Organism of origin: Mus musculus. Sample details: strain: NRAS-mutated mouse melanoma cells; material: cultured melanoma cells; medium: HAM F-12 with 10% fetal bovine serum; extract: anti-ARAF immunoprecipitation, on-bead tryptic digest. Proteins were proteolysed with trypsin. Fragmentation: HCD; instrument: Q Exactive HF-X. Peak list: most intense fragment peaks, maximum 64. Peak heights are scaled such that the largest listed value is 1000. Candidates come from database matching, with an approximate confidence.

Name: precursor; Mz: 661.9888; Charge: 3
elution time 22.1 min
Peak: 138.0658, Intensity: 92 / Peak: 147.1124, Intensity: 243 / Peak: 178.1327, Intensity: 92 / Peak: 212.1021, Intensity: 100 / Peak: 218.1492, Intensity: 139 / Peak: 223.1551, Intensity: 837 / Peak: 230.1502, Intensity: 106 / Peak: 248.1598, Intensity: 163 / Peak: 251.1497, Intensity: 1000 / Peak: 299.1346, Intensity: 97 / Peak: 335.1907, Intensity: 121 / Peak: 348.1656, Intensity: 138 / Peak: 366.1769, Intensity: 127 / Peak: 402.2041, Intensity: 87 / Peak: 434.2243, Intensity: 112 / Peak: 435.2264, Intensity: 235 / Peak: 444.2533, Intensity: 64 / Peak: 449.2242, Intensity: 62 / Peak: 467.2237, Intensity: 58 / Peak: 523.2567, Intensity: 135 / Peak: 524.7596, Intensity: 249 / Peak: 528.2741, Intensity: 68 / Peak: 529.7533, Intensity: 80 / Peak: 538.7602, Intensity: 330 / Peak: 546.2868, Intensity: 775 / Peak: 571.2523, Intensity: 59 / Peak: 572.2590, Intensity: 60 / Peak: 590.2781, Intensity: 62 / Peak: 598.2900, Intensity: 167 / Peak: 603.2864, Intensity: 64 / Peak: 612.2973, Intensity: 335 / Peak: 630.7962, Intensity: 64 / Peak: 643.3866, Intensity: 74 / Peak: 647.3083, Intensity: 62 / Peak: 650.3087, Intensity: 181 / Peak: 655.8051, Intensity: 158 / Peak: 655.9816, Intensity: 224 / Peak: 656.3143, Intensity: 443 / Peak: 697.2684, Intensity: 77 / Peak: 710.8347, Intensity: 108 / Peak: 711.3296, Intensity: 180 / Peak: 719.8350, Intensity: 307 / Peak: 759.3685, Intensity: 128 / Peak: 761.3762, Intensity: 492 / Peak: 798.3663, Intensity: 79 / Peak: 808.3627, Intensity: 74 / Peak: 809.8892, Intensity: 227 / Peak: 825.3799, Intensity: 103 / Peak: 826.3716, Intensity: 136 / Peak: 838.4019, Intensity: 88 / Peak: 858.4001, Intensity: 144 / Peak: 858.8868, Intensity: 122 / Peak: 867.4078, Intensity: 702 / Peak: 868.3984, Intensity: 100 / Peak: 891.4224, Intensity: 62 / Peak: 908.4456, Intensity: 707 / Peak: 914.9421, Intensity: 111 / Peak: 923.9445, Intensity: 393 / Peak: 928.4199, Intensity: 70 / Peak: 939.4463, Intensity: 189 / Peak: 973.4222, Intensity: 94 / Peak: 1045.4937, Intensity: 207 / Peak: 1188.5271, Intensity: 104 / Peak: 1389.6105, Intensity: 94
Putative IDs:
  HLDTKENTHFSQPNSTK (confidence 0.99)
Chemical formula: C84H130N26O30
Calculated mass: 1982.9446 Da
Bond coverage: 14 of 16
Protein match: Fragile X messenger ribonucleoprotein 1 (Fmr1, P35922)
Precursor neutral mass: 1982.945 Da
Order taken from the database: K5-E6, P13-N14
Peak annotations:
Peak: 138.0658, Intensity: 92 [unknown] / Peak: 147.1124, Intensity: 243 [y1] / Peak: 178.1327, Intensity: 92 [unknown] / Peak: 212.1021, Intensity: 100 [int PN] / Peak: 218.1492, Intensity: 139 [unknown] / Peak: 223.1551, Intensity: 837 [a2] / Peak: 230.1502, Intensity: 106 [y2-H2O] / Peak: 248.1598, Intensity: 163 [y2] / Peak: 251.1497, Intensity: 1000 [b2] / Peak: 299.1346, Intensity: 97 [int PNS] / Peak: 335.1907, Intensity: 121 [y3] / Peak: 348.1656, Intensity: 138 [b3-H2O] / Peak: 366.1769, Intensity: 127 [b3] / Peak: 402.2041, Intensity: 87 [unknown] / Peak: 434.2243, Intensity: 112 [unknown] / Peak: 435.2264, Intensity: 235 [unknown] / Peak: 444.2533, Intensity: 64 [unknown] / Peak: 449.2242, Intensity: 62 [unknown] / Peak: 467.2237, Intensity: 58 [b4] / Peak: 523.2567, Intensity: 135 [y9++] / Peak: 524.7596, Intensity: 249 [unknown] / Peak: 528.2741, Intensity: 68 [y5-H2O] / Peak: 529.7533, Intensity: 80 [b9-H2O++] / Peak: 538.7602, Intensity: 330 [b9++] / Peak: 546.2868, Intensity: 775 [y5] / Peak: 571.2523, Intensity: 59 [unknown] / Peak: 572.2590, Intensity: 60 [unknown] / Peak: 590.2781, Intensity: 62 [unknown] / Peak: 598.2900, Intensity: 167 [unknown] / Peak: 603.2864, Intensity: 64 [b10-H2O++] / Peak: 612.2973, Intensity: 335 [b10++] / Peak: 630.7962, Intensity: 64 [y11++] / Peak: 643.3866, Intensity: 74 [unknown] / Peak: 647.3083, Intensity: 62 [unknown] / Peak: 650.3087, Intensity: 181 [unknown] / Peak: 655.8051, Intensity: 158 [b11++] / Peak: 655.9816, Intensity: 224 [p-H2O+++] / Peak: 656.3143, Intensity: 443 [p-NH3+++] / Peak: 697.2684, Intensity: 77 [unknown] / Peak: 710.8347, Intensity: 108 [b12-H2O++] / Peak: 711.3296, Intensity: 180 [b12-NH3++] / Peak: 719.8350, Intensity: 307 [b12++] / Peak: 759.3685, Intensity: 128 [y13++] / Peak: 761.3762, Intensity: 492 [y7] / Peak: 798.3663, Intensity: 79 [unknown] / Peak: 808.3627, Intensity: 74 [unknown] / Peak: 809.8892, Intensity: 227 [y14++] / Peak: 825.3799, Intensity: 103 [b14++] / Peak: 826.3716, Intensity: 136 [unknown] / Peak: 838.4019, Intensity: 88 [b7] / Peak: 858.4001, Intensity: 144 [y15-H2O++] / Peak: 858.8868, Intensity: 122 [y15-NH3++] / Peak: 867.4078, Intensity: 702 [y15++] / Peak: 868.3984, Intensity: 100 [unknown] / Peak: 891.4224, Intensity: 62 [y8-NH3] / Peak: 908.4456, Intensity: 707 [y8] / Peak: 914.9421, Intensity: 111 [y16-H2O++] / Peak: 923.9445, Intensity: 393 [y16++] / Peak: 928.4199, Intensity: 70 [unknown] / Peak: 939.4463, Intensity: 189 [b8] / Peak: 973.4222, Intensity: 94 [unknown] / Peak: 1045.4937, Intensity: 207 [y9] / Peak: 1188.5271, Intensity: 104 [unknown] / Peak: 1389.6105, Intensity: 94 [unknown]